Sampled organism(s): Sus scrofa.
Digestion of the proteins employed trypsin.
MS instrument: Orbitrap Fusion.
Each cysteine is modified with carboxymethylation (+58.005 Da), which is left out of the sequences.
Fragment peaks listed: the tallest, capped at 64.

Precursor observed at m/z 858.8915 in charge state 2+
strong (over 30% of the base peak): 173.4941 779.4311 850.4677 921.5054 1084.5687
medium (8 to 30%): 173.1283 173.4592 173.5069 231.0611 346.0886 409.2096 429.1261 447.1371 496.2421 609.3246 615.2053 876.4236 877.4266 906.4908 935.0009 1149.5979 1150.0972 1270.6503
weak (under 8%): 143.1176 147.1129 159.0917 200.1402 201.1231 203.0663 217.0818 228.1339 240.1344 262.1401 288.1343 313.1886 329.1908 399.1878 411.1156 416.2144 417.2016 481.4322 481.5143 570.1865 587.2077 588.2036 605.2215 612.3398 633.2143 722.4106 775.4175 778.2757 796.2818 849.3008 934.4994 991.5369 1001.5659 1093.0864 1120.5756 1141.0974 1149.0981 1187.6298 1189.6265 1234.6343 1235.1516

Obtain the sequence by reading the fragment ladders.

The precursor ion at m/z 858.8915 carries charge 2+, so its neutral mass is 1715.768 Da.

The y ladder begins at 19.018 (water plus a proton) and is read from the C-terminus:
y1 147.1129: +128.0951 = K
y2 262.1401: +115.0272 = D
y3 409.2096: +147.0695 = F
y4 496.2421: +87.0325 = S
y5 609.3246: +113.0825 = L/I
y6 722.4106: +113.0860 = L/I
y7 779.4311: +57.0205 = G
y8 850.4677: +71.0366 = A
y9 921.5054: +71.0377 = A
y10 1084.5687: +163.0633 = Y
y11 1270.6503: +186.0816 = W
From the last y ion to the intact peptide (MH+): 446.13 = a gap of unknown composition

b series, N-terminal residue first, counted from a proton (1.007):
b2 231.0611: +230.0538 = perhaps D + D
b3 346.0886: +115.0275 = D
b4 447.1371: +101.0485 = T
b5 633.2143: +186.0772 = W
b6 796.2818: +163.0675 = Y

Together the steps give [gap 230.0538]DTWYAAGLLSFDK, with each open stretch written as its mass. L stands for leucine or isoleucine, which have the same mass.

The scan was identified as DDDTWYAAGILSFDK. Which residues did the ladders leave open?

DD weighs 230.054, for the gap of 230.0538.
Its calculated mass is 1715.768 Da, and the precursor gives 1715.768.

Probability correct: 0.99
Annotated peaks: 147.1129 = y1 | 159.0917 = immonium W | 173.1283 = internal LS-CO | 201.1231 = internal LS | 203.0663 = a2 | 217.0818 = internal DT | 231.0611 = b2 | 262.1401 = y2 | 288.1343 = internal TW | 313.1886 = internal AAGI | 346.0886 = b3 | 409.2096 = y3 | 429.1261 = b4-H2O | 447.1371 = b4 | 496.2421 = y4 | 605.2215 = a5 | 609.3246 = y5 | 615.2053 = b5-H2O | 633.2143 = b5 | 722.4106 = y6 | 778.2757 = b6-H2O | 779.4311 = y7 | 796.2818 = b6 | 849.3008 = b7-H2O | 850.4677 = y8 | 921.5054 = y9 | 1084.5687 = y10 | 1270.6503 = y11